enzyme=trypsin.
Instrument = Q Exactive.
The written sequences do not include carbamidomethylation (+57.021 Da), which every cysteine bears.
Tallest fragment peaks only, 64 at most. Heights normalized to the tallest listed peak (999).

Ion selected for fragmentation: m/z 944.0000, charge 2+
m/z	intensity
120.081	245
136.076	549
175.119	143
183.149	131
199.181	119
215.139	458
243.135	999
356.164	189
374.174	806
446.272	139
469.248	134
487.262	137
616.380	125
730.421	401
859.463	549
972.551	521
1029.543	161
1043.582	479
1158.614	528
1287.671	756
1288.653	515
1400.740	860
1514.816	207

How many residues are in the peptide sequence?
The peptide is 17 residues long.

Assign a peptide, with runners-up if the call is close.
ELMILEDALENGLTGIR [near certain]

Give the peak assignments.
y1 = 175.119; a2 = 215.139; b2 = 243.135; b3-18 = 356.164; b3 = 374.174; y4 = 446.272; b4-18 = 469.248; b4 = 487.262; y6 = 616.380; y7 = 730.421; y8 = 859.463; y9 = 972.551; y10 = 1043.582; y11 = 1158.614; y12 = 1287.671; y13 = 1400.740

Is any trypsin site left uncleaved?
No, none.

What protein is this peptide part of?
Uncharacterized protein (A0A3Q7HRG2), residues 112 to 128.

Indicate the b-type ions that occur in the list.
b2, b3 and b4.

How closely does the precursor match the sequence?
Theoretical m/z 943.9982; mass error +1.9 ppm.